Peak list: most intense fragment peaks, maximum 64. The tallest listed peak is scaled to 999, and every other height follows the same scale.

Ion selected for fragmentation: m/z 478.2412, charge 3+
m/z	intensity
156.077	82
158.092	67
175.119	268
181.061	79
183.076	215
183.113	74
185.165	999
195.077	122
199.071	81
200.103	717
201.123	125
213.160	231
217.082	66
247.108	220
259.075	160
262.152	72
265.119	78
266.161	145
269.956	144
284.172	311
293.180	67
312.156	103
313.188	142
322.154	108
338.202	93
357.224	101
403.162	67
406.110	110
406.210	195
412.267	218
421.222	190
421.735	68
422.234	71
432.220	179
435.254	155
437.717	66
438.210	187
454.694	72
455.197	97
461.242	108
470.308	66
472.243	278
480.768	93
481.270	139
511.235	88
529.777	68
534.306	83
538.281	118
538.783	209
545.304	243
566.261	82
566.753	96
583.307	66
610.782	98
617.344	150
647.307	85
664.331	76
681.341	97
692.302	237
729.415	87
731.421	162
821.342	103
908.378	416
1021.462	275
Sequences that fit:
1. VIAQLSEC[Trioxidation]EKHK | good
Calculated mass: 1431.7028 Da; Intensity explained: 31%; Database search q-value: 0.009; Protein match: DNA repair protein RAD50 (RAD50, Q92878); Location: 983-994; Protein's organism: Homo sapiens
Annotation: 185.165: a2; 213.160: b2; 262.152: y4-H2O 2+; 266.161: y2-H2O; 284.172: y2; 313.188: IAQ internal; 412.267: y3; 454.694: y7 2+; 511.235: y8 2+; 610.782: y10 2+; 692.302: y5; 821.342: y6; 908.378: y7

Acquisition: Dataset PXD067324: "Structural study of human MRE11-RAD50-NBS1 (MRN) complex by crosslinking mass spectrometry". Species: Homo sapiens. The sample: material: purified recombinant MRN complex with ATM and DNA; strain: Expi293F (expression host); treatment: BS3 crosslinking with 80 bp dsDNA, ATP and ATM; extract: in-gel trypsin digest. Proteins were subjected to digestion with trypsin. What were the spectra measured on? Orbitrap Exploris 480. Where isotope peaks gave a fragment's charge, it was converted to its singly charged m/z.